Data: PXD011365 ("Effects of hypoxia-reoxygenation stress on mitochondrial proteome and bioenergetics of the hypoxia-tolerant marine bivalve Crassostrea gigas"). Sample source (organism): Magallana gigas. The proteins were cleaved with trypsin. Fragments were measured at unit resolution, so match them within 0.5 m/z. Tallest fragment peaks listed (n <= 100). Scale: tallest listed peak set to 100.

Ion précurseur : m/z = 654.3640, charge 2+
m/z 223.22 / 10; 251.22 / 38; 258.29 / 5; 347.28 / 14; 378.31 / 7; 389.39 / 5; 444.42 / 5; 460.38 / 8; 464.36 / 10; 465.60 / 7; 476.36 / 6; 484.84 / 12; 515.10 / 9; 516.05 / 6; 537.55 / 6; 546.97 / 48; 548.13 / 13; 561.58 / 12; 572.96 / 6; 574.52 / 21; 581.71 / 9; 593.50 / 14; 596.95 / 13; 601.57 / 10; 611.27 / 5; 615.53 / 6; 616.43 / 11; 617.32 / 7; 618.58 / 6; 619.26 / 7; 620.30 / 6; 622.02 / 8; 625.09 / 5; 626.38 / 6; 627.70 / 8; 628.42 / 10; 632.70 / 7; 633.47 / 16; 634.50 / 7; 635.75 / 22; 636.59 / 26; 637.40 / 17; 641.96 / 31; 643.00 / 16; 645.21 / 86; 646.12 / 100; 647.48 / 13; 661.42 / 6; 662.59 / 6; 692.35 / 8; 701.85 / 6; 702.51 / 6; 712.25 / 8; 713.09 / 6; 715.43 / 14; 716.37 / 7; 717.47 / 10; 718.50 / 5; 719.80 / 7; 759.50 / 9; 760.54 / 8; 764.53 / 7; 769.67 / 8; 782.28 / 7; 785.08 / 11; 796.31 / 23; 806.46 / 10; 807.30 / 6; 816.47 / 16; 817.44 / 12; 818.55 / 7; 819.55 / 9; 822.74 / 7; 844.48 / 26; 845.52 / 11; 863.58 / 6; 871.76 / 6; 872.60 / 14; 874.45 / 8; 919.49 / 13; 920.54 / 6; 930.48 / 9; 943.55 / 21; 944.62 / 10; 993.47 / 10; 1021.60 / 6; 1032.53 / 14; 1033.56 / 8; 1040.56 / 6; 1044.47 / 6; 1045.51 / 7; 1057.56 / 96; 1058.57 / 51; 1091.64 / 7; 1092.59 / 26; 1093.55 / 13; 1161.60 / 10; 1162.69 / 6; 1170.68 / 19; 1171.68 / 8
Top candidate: HLNVEVNILEK
Confidence: 90%
Other possibilities: n/a
Modifications: none
Precursor mass error: -8.4 ppm
Share of listed intensity explained: 37%
Bond coverage: 10 of 10
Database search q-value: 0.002
Assigned peaks: y3 +LEK (389.39), y5 +NI (616.43), y6 +V (715.43), y7 +E (844.48), y8 +V (943.55), y9 +N (1057.56), y10 +L (1170.68), b2 +HL (251.22), b4 +NV (464.36), b6 +EV (692.35), b7 +N (806.46), b8 +I (919.49), b9 +L (1032.53), b10 +E (1161.60), y9-NH3 (1040.56), a2 (223.22), p-H2O++ (645.21), y6 M+1 (716.37), b7 M+1 (807.30), y7 M+1 (845.52), b8 M+1 (920.54), y8 M+1 (944.62), b9 M+1 (1033.56), y9 M+1 (1058.57), b10 M+1 (1162.69), y10 M+1 (1171.68)